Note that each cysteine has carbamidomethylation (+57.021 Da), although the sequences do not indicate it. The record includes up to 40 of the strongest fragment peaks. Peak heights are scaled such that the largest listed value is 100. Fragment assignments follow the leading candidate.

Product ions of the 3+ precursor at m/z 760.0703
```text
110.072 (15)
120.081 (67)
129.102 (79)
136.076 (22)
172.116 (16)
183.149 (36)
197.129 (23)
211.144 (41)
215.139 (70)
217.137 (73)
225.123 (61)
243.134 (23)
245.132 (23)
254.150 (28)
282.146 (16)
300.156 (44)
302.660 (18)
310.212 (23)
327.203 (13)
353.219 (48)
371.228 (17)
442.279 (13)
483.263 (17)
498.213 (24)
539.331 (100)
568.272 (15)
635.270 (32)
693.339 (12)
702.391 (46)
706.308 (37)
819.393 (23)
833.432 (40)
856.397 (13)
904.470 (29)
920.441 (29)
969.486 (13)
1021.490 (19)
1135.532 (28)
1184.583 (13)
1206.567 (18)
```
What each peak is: 442.279: y4+, 539.331: y5+ +P, 702.391: y6+ +Y, 833.432: y7+ +M, 904.470: y8+ +A, 245.132: b2+ +MI, 217.137: a2+, 327.203: internal PTK, 120.081: Imm-F, 136.076: Imm-Y
Proposed sequence: MIPTKPMVVETFAMYPPLGR
Estimated confidence: probable
PTMs: none
Chemical formula: C105H168N24O26S3
Error: +7.3 ppm
Matched intensity: 33%
Bonds covered: 6 of 19
Likely interfering peptide: ELGVPIVMHDYLTGGFTANTTLAHYCR (4+), giving 243.134: b2+, 300.156: b3+, 498.213: y3+, 635.270: y4+, 706.308: y5+, 819.393: y6+, 920.441: y7+, 1021.490: y8+, 1135.532: y9+, 1206.567: y10+

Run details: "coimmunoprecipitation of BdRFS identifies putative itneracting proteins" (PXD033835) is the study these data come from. Species of origin: Brachypodium distachyon. Sample conditions: material: leaf; health: healthy; extract: co-immunoprecipitation eluate, in-gel trypsin digest. The peptides result from digestion with trypsin. The measurements used Q Exactive HF as the mass spectrometer and HCD for fragmentation.